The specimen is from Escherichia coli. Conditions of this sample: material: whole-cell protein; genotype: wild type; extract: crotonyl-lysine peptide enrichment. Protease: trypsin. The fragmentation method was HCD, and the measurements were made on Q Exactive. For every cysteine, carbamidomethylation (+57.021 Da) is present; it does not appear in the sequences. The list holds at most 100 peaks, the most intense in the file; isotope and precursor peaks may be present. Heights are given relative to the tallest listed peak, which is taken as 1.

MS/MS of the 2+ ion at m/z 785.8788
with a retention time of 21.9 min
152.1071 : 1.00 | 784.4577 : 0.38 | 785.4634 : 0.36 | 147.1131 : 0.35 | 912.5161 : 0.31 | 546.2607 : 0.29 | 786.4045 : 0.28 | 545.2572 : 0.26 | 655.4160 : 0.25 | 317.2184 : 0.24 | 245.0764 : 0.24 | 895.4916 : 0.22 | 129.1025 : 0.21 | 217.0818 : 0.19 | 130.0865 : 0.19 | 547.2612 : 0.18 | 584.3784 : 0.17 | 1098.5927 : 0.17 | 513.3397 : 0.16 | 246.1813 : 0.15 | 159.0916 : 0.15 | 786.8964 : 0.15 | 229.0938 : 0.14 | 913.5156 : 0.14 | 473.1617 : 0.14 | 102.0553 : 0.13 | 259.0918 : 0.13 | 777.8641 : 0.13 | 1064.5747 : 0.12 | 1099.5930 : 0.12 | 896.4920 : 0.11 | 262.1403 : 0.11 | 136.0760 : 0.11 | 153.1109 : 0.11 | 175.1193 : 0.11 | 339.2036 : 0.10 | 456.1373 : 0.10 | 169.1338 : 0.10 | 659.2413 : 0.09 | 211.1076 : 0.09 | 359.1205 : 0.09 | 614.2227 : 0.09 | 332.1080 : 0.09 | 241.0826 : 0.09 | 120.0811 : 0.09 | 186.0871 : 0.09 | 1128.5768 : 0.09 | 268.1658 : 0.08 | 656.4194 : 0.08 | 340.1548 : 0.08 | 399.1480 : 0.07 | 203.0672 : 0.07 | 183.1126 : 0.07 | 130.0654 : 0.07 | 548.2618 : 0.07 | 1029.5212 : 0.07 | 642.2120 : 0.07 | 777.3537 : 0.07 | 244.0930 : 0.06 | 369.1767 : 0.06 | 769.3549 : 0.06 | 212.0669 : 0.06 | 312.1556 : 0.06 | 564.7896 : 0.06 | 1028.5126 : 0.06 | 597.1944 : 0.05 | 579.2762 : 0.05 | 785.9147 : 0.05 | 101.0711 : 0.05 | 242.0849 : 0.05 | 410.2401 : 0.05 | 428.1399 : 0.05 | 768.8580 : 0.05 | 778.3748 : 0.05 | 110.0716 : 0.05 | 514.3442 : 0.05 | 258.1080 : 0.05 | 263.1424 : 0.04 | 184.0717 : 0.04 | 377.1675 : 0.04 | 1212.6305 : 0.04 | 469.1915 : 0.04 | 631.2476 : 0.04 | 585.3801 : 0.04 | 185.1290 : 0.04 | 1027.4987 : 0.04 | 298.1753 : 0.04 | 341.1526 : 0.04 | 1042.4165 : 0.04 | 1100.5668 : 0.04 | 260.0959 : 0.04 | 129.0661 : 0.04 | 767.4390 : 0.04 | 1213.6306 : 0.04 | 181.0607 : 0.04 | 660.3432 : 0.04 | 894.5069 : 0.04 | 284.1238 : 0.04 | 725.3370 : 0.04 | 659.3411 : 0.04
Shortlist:
1. DENNWQEAAK(cr)AVK	99%
Modified residues: crotonylation on K10; Monoisotopic mass: 1569.7423 Da; Matched intensity: 40%; Bond coverage: 10 of 12; Protein match: Thymidine phosphorylase (deoA, P07650); Position in protein: 406-418; Organism: Escherichia coli
Assigned peaks: 101.0711 = imm Q | 102.0553 = imm E | 129.1025 = y1-H2O | 130.0865 = y1-NH3 | 147.1131 = y1 | 159.0916 = imm W | 217.0818 = a2 | 245.0764 = b2 | 246.1813 = y2 | 317.2184 = y3 | 339.2036 = int(AAK(cr)) | 359.1205 = b3 | 410.2401 = int(AAK(cr)A) | 456.1373 = b4-NH3 | 473.1617 = b4 | 513.3397 = y4 | 514.3442 = y4 13C | 584.3784 = y5 | 585.3801 = y5 13C | 631.2476 = a5 | 642.2120 = b5-NH3 | 655.4160 = y6 | 656.4194 = y6 13C | 659.2413 = b5 | 767.4390 = y7-NH3 | 894.5069 = y8-H2O | 895.4916 = y8-NH3 | 896.4920 = y8-NH3 13C | 912.5161 = y8 | 913.5156 = y8 13C | 1098.5927 = y9 | 1099.5930 = y9 13C | 1212.6305 = y10 | 1213.6306 = y10 13C